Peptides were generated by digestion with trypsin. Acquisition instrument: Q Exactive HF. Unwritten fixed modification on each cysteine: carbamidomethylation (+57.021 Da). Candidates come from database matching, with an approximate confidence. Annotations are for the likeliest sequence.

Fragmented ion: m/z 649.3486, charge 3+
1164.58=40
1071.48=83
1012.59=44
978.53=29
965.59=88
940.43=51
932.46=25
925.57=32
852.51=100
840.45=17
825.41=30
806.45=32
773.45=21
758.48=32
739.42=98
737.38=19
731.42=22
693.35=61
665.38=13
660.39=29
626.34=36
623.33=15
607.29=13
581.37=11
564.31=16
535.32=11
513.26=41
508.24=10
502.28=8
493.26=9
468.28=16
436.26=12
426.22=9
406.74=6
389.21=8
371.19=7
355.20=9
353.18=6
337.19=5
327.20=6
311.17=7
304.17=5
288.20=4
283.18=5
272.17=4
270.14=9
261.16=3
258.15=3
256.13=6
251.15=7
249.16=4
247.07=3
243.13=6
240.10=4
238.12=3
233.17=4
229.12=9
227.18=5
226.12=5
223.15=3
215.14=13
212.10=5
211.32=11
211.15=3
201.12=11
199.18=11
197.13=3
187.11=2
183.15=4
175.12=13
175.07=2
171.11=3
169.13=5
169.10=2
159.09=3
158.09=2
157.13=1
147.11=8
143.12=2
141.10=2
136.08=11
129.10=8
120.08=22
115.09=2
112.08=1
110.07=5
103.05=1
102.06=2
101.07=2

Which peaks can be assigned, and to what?
  693.35 y5
  1164.58 y10
  806.45 y6
  978.53 y8
  120.08 Imm-F
  564.31 y4
  175.12 y1
  215.14 a2
  243.13 b2
  288.20 y2
  102.06 a1
  158.09 y1-NH3
  101.07 Imm-Q

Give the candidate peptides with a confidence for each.
* EILVQAQGETALEEFLR	99%

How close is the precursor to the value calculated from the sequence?
Since the calculated m/z is 649.3458, the error works out to +4.3 ppm.

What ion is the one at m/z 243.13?
Peak m/z 243.13 -> b2: the first 2 residues (EI), charge 1+.